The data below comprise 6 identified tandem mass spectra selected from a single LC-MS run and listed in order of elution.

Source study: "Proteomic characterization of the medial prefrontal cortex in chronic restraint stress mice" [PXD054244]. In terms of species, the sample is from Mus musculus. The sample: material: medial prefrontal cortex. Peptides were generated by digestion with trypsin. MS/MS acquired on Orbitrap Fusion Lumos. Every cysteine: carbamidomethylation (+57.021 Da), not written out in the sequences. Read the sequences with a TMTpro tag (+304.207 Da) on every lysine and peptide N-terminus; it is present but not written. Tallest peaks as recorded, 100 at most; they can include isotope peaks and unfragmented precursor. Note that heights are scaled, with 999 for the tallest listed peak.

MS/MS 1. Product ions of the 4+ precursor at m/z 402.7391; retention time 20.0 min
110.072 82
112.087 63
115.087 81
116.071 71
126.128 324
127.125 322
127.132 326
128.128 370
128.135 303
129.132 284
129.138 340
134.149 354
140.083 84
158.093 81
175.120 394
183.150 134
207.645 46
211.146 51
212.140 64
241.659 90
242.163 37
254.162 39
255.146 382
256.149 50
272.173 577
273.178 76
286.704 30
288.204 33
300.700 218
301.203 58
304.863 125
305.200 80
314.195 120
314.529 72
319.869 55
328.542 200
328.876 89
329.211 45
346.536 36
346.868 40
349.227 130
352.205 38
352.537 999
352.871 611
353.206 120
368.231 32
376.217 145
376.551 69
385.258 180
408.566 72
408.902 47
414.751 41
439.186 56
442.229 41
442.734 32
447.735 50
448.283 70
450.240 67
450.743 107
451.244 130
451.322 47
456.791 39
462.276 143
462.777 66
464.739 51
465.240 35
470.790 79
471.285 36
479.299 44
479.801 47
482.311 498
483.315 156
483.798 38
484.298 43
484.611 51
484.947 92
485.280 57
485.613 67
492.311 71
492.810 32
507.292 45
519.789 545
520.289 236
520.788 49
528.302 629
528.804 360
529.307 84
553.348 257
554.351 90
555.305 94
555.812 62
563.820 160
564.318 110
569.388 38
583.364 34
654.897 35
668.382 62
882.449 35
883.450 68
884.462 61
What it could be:
1. RRPPEDAPLPR: very high, 99%
Elemental formula: C64[13C]7H119N21[15N]2O19
Precursor mass error: +2.8 ppm
Backbone bonds with an ion: 7 of 10
Protein match: Immunoglobulin-like domain-containing receptor 2 (Ildr2, B5TVM2)
Residues: 517-527
Organism: Mus musculus
Stretches of unproven order: R1-P3, P4-E5
Peak assignments: 112.09 (Imm-R-NH3) | 126.13 (tag reporter) | 127.13 (tag reporter) | 127.13 (tag reporter) | 128.13 (tag reporter) | 128.14 (tag reporter) | 129.13 (tag reporter) | 129.14 (tag reporter) | 134.15 (tag reporter) | 158.09 (y1-NH3) | 175.12 (y1) | 183.15 (internal-PL-CO) | 211.15 (internal-PL) | 241.66 (y4^2) | 242.16 (y4^2 13C) | 254.16 (y2-H2O) | 255.15 (y2-NH3) | 256.15 (y2-NH3 13C) | 272.17 (y2) | 273.18 (y2 13C) | 300.70 (b2-NH3^2) | 301.20 (b2-NH3^2 13C) | 314.20 (b5^3) | 314.53 (b5^3 13C) | 349.23 (b3-NH3^2) | 352.54 (b6^3) | 352.87 (b6^3 13C) | 353.21 (b6^3 13C2) | 368.23 (y3-NH3) | 376.22 (b7^3) | 376.55 (b7^3 13C) | 385.26 (y3) | 408.57 (b8^3) | 408.90 (b8^3 13C) | 439.19 (internal-PPED) | 447.74 (y8^2) | 462.28 (b5-NH3^2) | 462.78 (b5-NH3^2 13C) | 470.79 (b5^2) | 482.31 (y4) | 483.32 (y4 13C) | 519.79 (b6-NH3^2) | 520.29 (b6-NH3^2 13C) | 520.79 (b6-NH3^2 13C2) | 528.30 (b6^2) | 528.80 (b6^2 13C) | 529.31 (b6^2 13C2) | 553.35 (y5) | 554.35 (y5 13C) | 555.31 (b7-NH3^2) | 563.82 (b7^2) | 564.32 (b7^2 13C) | 668.38 (y6)

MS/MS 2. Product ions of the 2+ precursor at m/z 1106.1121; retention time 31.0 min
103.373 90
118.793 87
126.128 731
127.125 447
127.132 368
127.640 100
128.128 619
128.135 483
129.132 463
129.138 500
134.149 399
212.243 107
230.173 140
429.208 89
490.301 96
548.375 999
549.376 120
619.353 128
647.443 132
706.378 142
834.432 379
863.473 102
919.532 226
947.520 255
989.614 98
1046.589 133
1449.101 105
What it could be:
1. GQESAGIVTSDGSAVPK: high, 90%
Elemental formula: C82[13C]14H161N21[15N]4O33
Precursor mass error: +2.6 ppm
Backbone bonds with an ion: 8 of 16
Protein match: Amidophosphoribosyltransferase (Ppat, Q8CIH9)
Residues: 44-60
Organism: Mus musculus
Stretches of unproven order: G1-Q2, A5-G6, T9-A14, P16-K17
Peak assignments: 126.13 (tag reporter) | 127.13 (tag reporter) | 127.13 (tag reporter) | 128.13 (tag reporter) | 128.14 (tag reporter) | 129.13 (tag reporter) | 129.14 (tag reporter) | 134.15 (tag reporter) | 490.30 (b2) | 548.38 (y2) | 549.38 (y2 13C) | 619.35 (b3) | 647.44 (y3) | 706.38 (b4) | 834.43 (b6) | 947.52 (b7) | 1046.59 (b8)

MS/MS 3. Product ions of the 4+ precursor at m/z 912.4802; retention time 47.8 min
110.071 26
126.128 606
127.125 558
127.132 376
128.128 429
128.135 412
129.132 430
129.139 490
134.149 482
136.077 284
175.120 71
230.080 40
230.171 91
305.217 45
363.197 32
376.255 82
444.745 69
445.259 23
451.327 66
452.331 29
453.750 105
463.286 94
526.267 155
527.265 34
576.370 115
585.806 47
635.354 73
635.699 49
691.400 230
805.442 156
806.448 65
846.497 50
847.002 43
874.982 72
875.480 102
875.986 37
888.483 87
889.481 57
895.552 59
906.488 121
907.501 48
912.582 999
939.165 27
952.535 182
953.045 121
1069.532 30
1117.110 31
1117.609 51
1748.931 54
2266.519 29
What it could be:
1. ASIDNTYTMLVDDPDKWKDYTSR: very high, 99%
Elemental formula: C143[13C]21H255N33[15N]6O51S
Precursor mass error: +3.0 ppm
Backbone bonds with an ion: 12 of 22
Protein match: Nesprin-1 (Syne1, Q6ZWR6)
Residues: 1110-1132
Organism: Mus musculus
Stretches of unproven order: Y7-L10, V11-D13, P14-D15, K16-D19, T21-S22
Peak assignments: 126.13 (tag reporter) | 127.13 (tag reporter) | 127.13 (tag reporter) | 128.13 (tag reporter) | 128.14 (tag reporter) | 129.13 (tag reporter) | 129.14 (tag reporter) | 134.15 (tag reporter) | 136.08 (Imm-Y) | 175.12 (y1) | 230.08 (internal-DN) | 305.22 (intact tag) | 363.20 (y3) | 376.26 (b1) | 463.29 (b2) | 526.27 (y4) | 527.27 (y4 13C) | 576.37 (b3) | 635.35 (y10^3) | 691.40 (b4) | 805.44 (b5) | 806.45 (b5 13C) | 846.50 (y8^2) | 847.00 (y8^2 13C) | 888.48 (b6-H2O) | 889.48 (b6-H2O 13C) | 906.49 (b6) | 952.54 (y10^2) | 953.05 (y10^2 13C) | 1117.11 (y13^2) | 1117.61 (y13^2 13C)

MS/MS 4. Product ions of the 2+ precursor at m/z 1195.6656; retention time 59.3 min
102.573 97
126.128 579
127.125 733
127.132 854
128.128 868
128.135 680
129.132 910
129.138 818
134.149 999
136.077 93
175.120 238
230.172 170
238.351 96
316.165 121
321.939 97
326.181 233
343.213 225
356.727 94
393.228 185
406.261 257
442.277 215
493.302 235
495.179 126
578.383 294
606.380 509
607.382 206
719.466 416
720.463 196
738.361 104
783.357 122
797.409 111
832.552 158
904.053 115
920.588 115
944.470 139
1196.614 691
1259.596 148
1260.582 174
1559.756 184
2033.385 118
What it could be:
1. TSLILSLVGEEFPEEVPAR: very high, 99%
Elemental formula: C102[13C]7H177N23[15N]2O34
Precursor mass error: +4.2 ppm
Backbone bonds with an ion: 11 of 18
Protein match: Mitochondrial Rho GTPase 2 (Rhot2, Q8JZN7)
Residues: 18-36
Organism: Mus musculus
Stretches of unproven order: S6-V8, G9-E11, P13-E15, P17-A18
Peak assignments: 126.13 (tag reporter) | 127.13 (tag reporter) | 127.13 (tag reporter) | 128.13 (tag reporter) | 128.14 (tag reporter) | 129.13 (tag reporter) | 129.14 (tag reporter) | 134.15 (tag reporter) | 175.12 (y1) | 326.18 (y3-NH3) | 343.21 (y3) | 406.26 (b1) | 442.28 (y4) | 493.30 (b2) | 578.38 (a3) | 606.38 (b3) | 607.38 (b3 13C) | 719.47 (b4) | 720.46 (b4 13C) | 797.41 (y7) | 832.55 (b5) | 944.47 (y8) | 1259.60 (y11)

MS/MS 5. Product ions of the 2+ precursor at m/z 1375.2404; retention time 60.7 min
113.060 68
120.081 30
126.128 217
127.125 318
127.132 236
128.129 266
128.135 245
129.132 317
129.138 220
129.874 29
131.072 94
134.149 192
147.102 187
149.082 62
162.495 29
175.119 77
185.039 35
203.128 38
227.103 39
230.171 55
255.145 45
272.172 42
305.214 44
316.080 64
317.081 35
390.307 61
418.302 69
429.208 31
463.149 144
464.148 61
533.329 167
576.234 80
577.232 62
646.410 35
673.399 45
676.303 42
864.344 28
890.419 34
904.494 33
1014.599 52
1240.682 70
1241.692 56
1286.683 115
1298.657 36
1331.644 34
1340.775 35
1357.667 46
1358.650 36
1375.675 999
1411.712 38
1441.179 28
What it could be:
1. LDLGSNEFTEVPEVLEQLSGLR: high, 90%
Elemental formula: C115[13C]7H198N28[15N]2O41
Precursor mass error: +5.7 ppm
Backbone bonds with an ion: 8 of 21
Protein match: Erbin (Erbin, Q80TH2)
Residues: 189-210
Organism: Mus musculus
Stretches of unproven order: G4-N6, E7-V11, P12-E13, V14-E16, Q17-L21
Peak assignments: 120.08 (Imm-F) | 126.13 (tag reporter) | 127.13 (tag reporter) | 127.13 (tag reporter) | 128.13 (tag reporter) | 128.14 (tag reporter) | 129.13 (tag reporter) | 129.14 (tag reporter) | 134.15 (tag reporter) | 175.12 (y1) | 305.21 (intact tag) | 390.31 (a1) | 418.30 (b1) | 533.33 (b2) | 646.41 (b3) | 673.40 (y6) | 904.49 (b6) | 1014.60 (y9) | 1240.68 (y11) | 1241.69 (y11 13C)

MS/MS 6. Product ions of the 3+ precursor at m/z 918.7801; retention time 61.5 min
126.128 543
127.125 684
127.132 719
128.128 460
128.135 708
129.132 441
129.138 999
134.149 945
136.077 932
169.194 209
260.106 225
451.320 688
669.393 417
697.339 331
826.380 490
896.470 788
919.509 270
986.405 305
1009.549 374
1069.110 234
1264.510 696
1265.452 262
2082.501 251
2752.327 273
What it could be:
1. TMCECYDYLFDIAVSMK: high, 90%
Elemental formula: C109[13C]14H190N22[15N]4O36S4
Precursor mass error: +4.2 ppm
Backbone bonds with an ion: 6 of 16
Protein match: Methylthioribulose-1-phosphate dehydratase (Apip, Q9WVQ5)
Residues: 208-224
Organism: Mus musculus
Stretches of unproven order: T1-C3, Y6-D7, Y8-V14, S15-M16
Peak assignments: 126.13 (tag reporter) | 127.13 (tag reporter) | 127.13 (tag reporter) | 128.13 (tag reporter) | 128.14 (tag reporter) | 129.13 (tag reporter) | 129.14 (tag reporter) | 134.15 (tag reporter) | 136.08 (Imm-Y) | 451.32 (y1) | 669.39 (y3) | 697.34 (b3) | 826.38 (b4) | 986.41 (b5) | 1264.51 (b7)